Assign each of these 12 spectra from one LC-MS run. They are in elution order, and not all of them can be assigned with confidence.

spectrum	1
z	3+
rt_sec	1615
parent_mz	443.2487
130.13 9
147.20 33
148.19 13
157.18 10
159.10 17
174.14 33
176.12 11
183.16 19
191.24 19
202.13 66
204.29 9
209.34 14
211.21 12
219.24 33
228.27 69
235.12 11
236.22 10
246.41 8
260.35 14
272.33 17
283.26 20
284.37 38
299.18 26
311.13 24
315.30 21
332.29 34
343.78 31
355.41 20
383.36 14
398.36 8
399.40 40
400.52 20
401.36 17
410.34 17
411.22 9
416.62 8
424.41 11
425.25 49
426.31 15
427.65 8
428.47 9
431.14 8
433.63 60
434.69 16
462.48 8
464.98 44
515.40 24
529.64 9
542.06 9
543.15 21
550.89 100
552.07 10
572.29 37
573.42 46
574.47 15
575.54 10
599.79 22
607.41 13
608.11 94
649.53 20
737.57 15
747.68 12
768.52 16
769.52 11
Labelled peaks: 272.33 -> y2 +PR | 343.78 -> y5²⁺ +TK[Carbamidomethyl]Q | 515.40 -> y8²⁺ +TLE | 550.89 -> y9²⁺ +A | 608.11 -> y10²⁺ +N | 228.27 -> b2 +IN | 383.36 -> b4-NH3 or y3-NH3 | 464.98 -> y7²⁺ or b8²⁺
Rank 1: INATLETK[Carbamidomethyl]QPR
Assignment confidence: 55%
Other possibilities: INATLE[Carbamidomethyl]TKQPR - 20%; something unlisted - 25%

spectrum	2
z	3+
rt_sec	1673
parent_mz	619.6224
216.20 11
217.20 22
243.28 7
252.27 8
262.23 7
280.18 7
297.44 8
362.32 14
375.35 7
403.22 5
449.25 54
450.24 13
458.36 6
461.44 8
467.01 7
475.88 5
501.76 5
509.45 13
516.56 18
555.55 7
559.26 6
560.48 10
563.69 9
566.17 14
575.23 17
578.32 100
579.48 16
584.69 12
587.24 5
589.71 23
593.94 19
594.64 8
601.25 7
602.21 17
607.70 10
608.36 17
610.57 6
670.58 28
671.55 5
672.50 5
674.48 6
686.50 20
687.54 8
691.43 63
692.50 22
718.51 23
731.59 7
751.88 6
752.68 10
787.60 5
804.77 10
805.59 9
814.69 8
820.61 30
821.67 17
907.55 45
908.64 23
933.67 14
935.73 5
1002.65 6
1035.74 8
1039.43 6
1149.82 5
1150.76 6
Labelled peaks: 362.32 -> y3 +SQK | 449.25 -> y4 +S | 578.32 -> y5 +E | 691.43 -> y6 +L | 820.61 -> y7 +E | 907.55 -> y8 +S | 475.88 -> b7²⁺ | 674.48 -> y6-NH3 | 509.45 -> y9-H2O²⁺ | 450.24 -> y4 M+1 | 579.48 -> y5 M+1 | 692.50 -> y6 M+1 | 821.67 -> y7 M+1 | 908.64 -> y8 M+1
Rank 1: QK[Carbamidomethyl]YEESQSELESSQK
Assignment confidence: 30%
Other possibilities: QKYE[Carbamidomethyl]ESQSELESSQK - 20%; QKYEE[Carbamidomethyl]SQSELESSQK - 15%; [Carbamidomethyl]-QKYEESQSELESSQK - 10%; something unlisted - 25%

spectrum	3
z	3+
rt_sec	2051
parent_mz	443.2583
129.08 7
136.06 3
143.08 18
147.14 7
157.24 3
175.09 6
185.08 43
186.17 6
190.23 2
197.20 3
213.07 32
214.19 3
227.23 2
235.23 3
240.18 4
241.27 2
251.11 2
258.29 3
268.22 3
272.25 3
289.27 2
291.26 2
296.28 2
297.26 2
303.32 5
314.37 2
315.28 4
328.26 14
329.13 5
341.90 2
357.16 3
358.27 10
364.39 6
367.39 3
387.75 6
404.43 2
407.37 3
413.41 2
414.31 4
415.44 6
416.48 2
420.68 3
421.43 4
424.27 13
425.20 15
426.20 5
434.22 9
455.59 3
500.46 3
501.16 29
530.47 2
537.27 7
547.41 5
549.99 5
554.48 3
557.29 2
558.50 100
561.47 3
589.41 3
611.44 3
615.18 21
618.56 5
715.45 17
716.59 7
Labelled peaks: 147.14 -> y1 +K | 589.41 -> y5 | 501.16 -> y9²⁺ | 558.50 -> y10²⁺ +D | 615.18 -> y11²⁺ +L | 213.07 -> b2 +VL | 328.26 -> b3 +D | 425.20 -> b4 +P | 611.44 -> b6 +EG | 185.08 -> a2 | 426.20 -> b4 M+1
Rank 1: VLDPEGKGTIK[Carbamyl]K
Assignment confidence: 55%
Other possibilities: VLDPEGK[Carbamyl]GTIKK - 20%; something unlisted - 25%

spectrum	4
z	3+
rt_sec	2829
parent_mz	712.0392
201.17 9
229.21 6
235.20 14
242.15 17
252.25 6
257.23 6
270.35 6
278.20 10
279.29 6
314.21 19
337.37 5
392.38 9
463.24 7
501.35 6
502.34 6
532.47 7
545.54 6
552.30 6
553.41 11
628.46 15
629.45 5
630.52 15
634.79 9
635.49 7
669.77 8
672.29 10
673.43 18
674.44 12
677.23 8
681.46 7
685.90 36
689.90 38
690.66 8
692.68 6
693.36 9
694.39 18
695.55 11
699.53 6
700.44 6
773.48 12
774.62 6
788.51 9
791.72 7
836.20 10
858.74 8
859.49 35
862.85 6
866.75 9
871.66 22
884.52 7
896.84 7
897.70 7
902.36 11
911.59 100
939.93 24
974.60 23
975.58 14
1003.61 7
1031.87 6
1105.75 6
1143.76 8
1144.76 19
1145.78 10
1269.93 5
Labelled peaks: 545.54 -> y4 | 673.43 -> y5 +Q | 788.51 -> y6 +D | 974.60 -> y8 +GE | 1105.75 -> y9 +M | 634.79 -> y10²⁺ +Y | 939.93 -> y15²⁺ | 1003.61 -> y16²⁺ +K | 257.23 -> b2 +KK | 694.39 -> b6 | 866.75 -> b7 +D[Carbamidomethyl] | 229.21 -> a2 | 553.41 -> y9²⁺ or a5 | 975.58 -> y8 M+1
Rank 1: KKPLNID[Carbamidomethyl]YMGEDQLREK
Assignment confidence: 45%
Other possibilities: KK[Carbamidomethyl]PLNIDYMGEDQLREK - 15%; something unlisted - 40%

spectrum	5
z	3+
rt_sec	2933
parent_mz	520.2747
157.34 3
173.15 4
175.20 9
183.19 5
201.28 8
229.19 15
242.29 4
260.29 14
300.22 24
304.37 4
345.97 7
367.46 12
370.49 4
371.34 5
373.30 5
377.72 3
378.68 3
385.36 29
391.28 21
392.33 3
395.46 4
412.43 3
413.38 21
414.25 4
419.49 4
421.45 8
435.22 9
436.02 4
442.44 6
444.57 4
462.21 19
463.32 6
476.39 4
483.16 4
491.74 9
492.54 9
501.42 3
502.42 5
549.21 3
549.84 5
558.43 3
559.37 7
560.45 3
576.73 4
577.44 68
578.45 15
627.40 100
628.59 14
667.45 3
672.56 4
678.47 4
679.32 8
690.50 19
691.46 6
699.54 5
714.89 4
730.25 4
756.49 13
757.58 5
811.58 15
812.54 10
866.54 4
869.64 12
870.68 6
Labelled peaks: 175.20 -> y1 +R | 304.37 -> y2 +E | 391.28 -> y3 +S | 462.21 -> y4 +A | 577.44 -> y5 +D | 690.50 -> y6 +L | 345.97 -> y6²⁺ | 627.40 -> b5 | 756.49 -> b6 +E | 869.64 -> b7 +L | 435.22 -> b7²⁺ | 491.74 -> b8²⁺ +L | 373.30 -> y3-H2O | 559.37 -> y5-H2O | 392.33 -> y3 M+1 | 463.32 -> y4 M+1 | 560.45 -> y5-H2O M+1 | 578.45 -> y5 M+1 | 691.46 -> y6 M+1 | 757.58 -> b6 M+1 | 870.68 -> b7 M+1
Rank 1: [Carbamidomethyl]-KIAEQELLDASER
Assignment confidence: 30%
Other possibilities: K[Carbamidomethyl]IAEQELLDASER - 15%; KIAEQE[Carbamidomethyl]LLDASER - 15%; KIAE[Carbamidomethyl]QELLDASER - 10%; something unlisted - 30%

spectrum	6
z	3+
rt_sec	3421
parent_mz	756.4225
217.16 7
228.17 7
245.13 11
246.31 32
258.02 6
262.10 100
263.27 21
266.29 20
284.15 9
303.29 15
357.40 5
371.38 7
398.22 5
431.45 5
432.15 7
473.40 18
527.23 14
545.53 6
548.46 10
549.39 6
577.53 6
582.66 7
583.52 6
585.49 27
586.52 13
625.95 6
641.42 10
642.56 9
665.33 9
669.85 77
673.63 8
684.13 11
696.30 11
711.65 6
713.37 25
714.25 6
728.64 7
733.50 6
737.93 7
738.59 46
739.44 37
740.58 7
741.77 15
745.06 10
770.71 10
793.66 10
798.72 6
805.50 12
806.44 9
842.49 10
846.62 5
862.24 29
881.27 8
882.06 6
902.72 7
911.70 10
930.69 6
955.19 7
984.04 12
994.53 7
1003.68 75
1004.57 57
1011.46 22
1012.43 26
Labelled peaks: 246.31 -> y2 +VK | 585.49 -> y5 +PIE | 713.37 -> y6 +K | 548.46 -> y9²⁺ +STH[Carbamidomethyl] | 684.13 -> y12²⁺ +SAL | 741.77 -> y13²⁺ +D | 805.50 -> y14²⁺ +K | 862.24 -> y15²⁺ +L | 911.70 -> y16²⁺ +V | 955.19 -> y17²⁺ +S | 1003.68 -> y18²⁺ +P | 669.85 -> y18³⁺ | 262.10 -> b2 +FN | 1011.46 -> b18²⁺ | 228.17 -> y2-H2O | 527.23 -> b5-H2O | 641.42 -> b6-NH3 | 245.13 -> b2-NH3 or y4²⁺ | 586.52 -> y5 M+1 | 714.25 -> y6 M+1
Rank 1: FNPSVLKDSALSTH[Carbamidomethyl]KPIEVK
Assignment confidence: 55%
Other possibilities: FNPSVLKDSALSTHK[Carbamidomethyl]PIEVK - 10%; something unlisted - 35%

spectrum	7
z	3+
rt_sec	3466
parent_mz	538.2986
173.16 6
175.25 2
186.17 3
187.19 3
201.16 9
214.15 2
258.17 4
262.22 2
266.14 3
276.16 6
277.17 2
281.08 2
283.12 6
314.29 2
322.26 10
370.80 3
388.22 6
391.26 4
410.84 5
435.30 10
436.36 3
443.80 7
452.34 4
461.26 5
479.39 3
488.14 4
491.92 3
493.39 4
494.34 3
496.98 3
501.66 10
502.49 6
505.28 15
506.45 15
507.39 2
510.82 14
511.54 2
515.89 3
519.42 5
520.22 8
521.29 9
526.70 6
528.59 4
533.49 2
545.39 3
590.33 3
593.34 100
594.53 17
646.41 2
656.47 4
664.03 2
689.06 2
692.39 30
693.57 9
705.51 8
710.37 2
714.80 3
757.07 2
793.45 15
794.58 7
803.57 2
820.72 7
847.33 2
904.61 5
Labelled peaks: 322.26 -> y2 +FR | 435.30 -> y3 +L | 593.34 -> y5 +SA | 793.45 -> y7 +TV | 186.17 -> b1 +[Carbamidomethyl]-K | 314.29 -> b2 +K | 410.84 -> b7²⁺ | 510.82 -> b9²⁺ +TV | 646.41 -> b12²⁺ +SAL | 705.51 -> y13-H2O²⁺ | 692.39 -> y6 or b6 | 436.36 -> y3 M+1 | 594.53 -> y5 M+1 | 794.58 -> y7 M+1
Rank 1: [Carbamidomethyl]-KKGSSFQTVSALFR
Assignment confidence: 70%
Other possibilities: K[Carbamidomethyl]KGSSFQTVSALFR - 15%; something unlisted - 15%

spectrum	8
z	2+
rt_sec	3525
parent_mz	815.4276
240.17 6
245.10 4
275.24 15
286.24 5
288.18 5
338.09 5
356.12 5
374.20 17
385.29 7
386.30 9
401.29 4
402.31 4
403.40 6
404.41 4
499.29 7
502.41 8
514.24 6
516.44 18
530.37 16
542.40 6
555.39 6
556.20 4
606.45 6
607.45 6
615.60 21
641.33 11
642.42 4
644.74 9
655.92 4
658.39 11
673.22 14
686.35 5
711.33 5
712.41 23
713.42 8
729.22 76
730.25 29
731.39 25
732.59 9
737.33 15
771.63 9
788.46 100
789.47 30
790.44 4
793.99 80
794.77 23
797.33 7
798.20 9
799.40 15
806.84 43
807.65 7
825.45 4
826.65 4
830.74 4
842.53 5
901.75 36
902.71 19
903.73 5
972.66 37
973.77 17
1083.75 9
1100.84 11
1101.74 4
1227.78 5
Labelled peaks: 275.24 -> y2 +KK | 403.40 -> y3 +Q | 516.44 -> y4 +L | 644.74 -> y5 +Q | 788.46 -> y7 +GS | 901.75 -> y8 +L | 972.66 -> y9 +A | 1100.84 -> y10 +Q | 615.60 -> y11²⁺ +E | 673.22 -> y12²⁺ +D | 737.33 -> y13²⁺ +E | 286.24 -> b2 +[Carbamyl]-IE | 401.29 -> b3 +D | 530.37 -> b4 +E | 658.39 -> b5 +Q | 729.22 -> b6 +A | 842.53 -> b7 +L | 1227.78 -> b11 | 385.29 -> y3-H2O | 771.63 -> y7-NH3 | 1083.75 -> y10-NH3 | 641.33 -> b5-NH3 | 711.33 -> b6-H2O | 712.41 -> b6-NH3 | 825.45 -> b7-NH3 | 502.41 -> a4 | 806.84 -> prec-H2O²⁺ | 642.42 -> b5-NH3 M+1 | 730.25 -> b6 M+1 | 789.47 -> y7 M+1 | 902.71 -> y8 M+1 | 973.77 -> y9 M+1 | 1101.74 -> y10 M+1
Rank 1: [Carbamyl]-IEDEQALGSQLQKK
Assignment confidence: 85%
Other possibilities: something unlisted - 15%
Elemental formula: C68H116N20O26; Share of listed intensity explained: 67%; Backbone bonds with an ion: 11 of 13; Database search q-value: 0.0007

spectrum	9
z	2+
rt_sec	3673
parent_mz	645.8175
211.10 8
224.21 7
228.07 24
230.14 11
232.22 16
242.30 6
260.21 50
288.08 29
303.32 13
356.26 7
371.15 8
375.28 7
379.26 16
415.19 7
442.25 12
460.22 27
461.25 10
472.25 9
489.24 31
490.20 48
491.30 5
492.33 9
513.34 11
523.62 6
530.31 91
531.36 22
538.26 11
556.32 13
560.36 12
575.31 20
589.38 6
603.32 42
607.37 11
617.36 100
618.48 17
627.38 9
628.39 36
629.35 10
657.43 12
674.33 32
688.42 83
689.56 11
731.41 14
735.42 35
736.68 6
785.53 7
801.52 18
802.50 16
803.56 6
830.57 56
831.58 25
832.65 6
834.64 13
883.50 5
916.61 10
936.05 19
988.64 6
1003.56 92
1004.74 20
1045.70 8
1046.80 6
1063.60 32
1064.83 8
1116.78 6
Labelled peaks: 303.32 -> y2 +QR | 489.24 -> y3 +W | 560.36 -> y4 +A | 617.36 -> y5 +G | 688.42 -> y6 +A | 801.52 -> y7 +I | 916.61 -> y8 +D | 1003.56 -> y9 +S | 288.08 -> b2 +[Carbamidomethyl]-MV | 375.28 -> b3 +S | 490.20 -> b4 +D | 603.32 -> b5 +I | 674.33 -> b6 +A | 731.41 -> b7 +G | 988.64 -> b9 +AW | 260.21 -> a2 | 575.31 -> a5 | 472.25 -> b4-H2O or y3-NH3 | 491.30 -> b4 M+1 | 618.48 -> y5 M+1 | 689.56 -> y6 M+1 | 1004.74 -> y9 M+1
Rank 1: [Carbamidomethyl]-MVSDIAGAWQR
Assignment confidence: 70%
Other possibilities: something unlisted - 30%

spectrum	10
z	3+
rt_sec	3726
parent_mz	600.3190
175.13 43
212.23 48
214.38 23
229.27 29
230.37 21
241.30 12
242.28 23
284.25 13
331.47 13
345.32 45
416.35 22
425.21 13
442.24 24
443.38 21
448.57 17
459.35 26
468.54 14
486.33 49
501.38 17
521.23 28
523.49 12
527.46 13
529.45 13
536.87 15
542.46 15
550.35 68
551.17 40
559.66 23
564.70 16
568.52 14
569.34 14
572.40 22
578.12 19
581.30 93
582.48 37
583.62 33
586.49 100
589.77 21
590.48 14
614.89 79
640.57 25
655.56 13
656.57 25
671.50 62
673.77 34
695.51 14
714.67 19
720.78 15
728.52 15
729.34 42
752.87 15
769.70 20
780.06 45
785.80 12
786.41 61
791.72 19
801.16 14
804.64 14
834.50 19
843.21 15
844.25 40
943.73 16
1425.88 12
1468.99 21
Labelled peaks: 175.13 -> y1 +R | 331.47 -> y2 +R | 559.66 -> y4 +VE | 550.35 -> y9²⁺ | 728.52 -> y12²⁺ +DLK | 786.41 -> y13²⁺ +D | 843.21 -> y14²⁺ +N | 229.27 -> b2 +[Carbamyl]-AN | 459.35 -> b4 +DD | 572.40 -> b5 +L | 943.73 -> b8 +KEN | 564.70 -> b10²⁺ +IA | 1468.99 -> b13 +IVE | 655.56 -> y5-NH3 | 212.23 -> b2-NH3 | 542.46 -> y4-NH3 or b14³⁺
Rank 1: [Carbamyl]-ANDDLKENIAIVERR
Assignment confidence: 90%
Other possibilities: nothing close
Elemental formula: C74H127N25O27; Share of listed intensity explained: 25%; Backbone bonds with an ion: 11 of 14; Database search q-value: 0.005

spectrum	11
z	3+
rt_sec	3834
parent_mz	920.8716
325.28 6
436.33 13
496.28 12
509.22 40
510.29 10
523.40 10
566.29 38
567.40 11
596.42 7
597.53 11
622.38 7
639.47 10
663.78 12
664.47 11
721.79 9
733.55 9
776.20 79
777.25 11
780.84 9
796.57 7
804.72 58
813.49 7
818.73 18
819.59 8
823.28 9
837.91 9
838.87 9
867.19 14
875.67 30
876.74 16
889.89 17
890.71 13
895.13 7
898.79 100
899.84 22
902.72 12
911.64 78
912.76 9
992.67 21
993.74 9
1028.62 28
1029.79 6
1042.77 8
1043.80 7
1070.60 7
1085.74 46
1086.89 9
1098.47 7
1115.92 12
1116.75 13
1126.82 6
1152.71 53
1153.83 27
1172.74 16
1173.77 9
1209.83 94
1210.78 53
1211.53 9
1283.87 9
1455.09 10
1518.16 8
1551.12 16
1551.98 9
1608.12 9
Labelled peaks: 509.22 -> y4 | 818.73 -> y7 +PVI | 1028.62 -> y9 +PL | 1115.92 -> y10 +S | 1551.12 -> y14 | 776.20 -> y14²⁺ | 867.19 -> b16²⁺ | 1070.60 -> b20²⁺ | 1126.82 -> b21²⁺ +I | 510.29 -> y4 M+1 | 819.59 -> y7 M+1 | 1029.79 -> y9 M+1 | 1551.98 -> y14 M+1
Rank 1: SK[Carboxymethyl]RPIPISTTAPPIQSPLPVIPHQK
Assignment confidence: 30%
Other possibilities: something unlisted - 70%

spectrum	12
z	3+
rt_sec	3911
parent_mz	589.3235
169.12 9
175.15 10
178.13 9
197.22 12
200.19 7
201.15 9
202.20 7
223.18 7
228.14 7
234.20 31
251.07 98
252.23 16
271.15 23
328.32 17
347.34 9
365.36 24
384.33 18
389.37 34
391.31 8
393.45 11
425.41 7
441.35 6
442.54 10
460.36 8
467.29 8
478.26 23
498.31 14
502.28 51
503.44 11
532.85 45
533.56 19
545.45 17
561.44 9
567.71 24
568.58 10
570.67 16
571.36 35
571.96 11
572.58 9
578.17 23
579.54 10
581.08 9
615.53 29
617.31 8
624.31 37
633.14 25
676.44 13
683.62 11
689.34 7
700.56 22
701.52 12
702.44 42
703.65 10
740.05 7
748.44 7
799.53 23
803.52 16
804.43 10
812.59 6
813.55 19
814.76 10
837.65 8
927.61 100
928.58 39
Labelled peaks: 389.37 -> y3 +NQK | 502.28 -> y4 +I | 615.53 -> y5 +L | 702.44 -> y6 +S | 803.52 -> y7 +T | 748.44 -> y13²⁺ | 812.59 -> y14²⁺ +Q | 271.15 -> b2 +[Carbamyl]-VQ | 384.33 -> b3 +L | 425.41 -> b7²⁺ | 532.85 -> b9²⁺ +NT | 633.14 -> b11²⁺ +SL | 689.34 -> b12²⁺ +I | 617.31 -> b5-NH3 | 503.44 -> y4 M+1 | 804.43 -> y7 M+1
Rank 1: [Carbamyl]-VQLLHSQNTSLINQK
Assignment confidence: 85%
Other possibilities: something unlisted - 15%
Elemental formula: C75H128N24O25; Share of listed intensity explained: 28%; Backbone bonds with an ion: 9 of 14; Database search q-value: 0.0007

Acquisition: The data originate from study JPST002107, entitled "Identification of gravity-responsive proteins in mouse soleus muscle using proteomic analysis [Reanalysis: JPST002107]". The sample analysed here came from Mus musculus. Protease for the digest: trypsin. These are CID spectra acquired on LTQ Orbitrap Elite. Expect fragment mass errors of up to 0.5 m/z.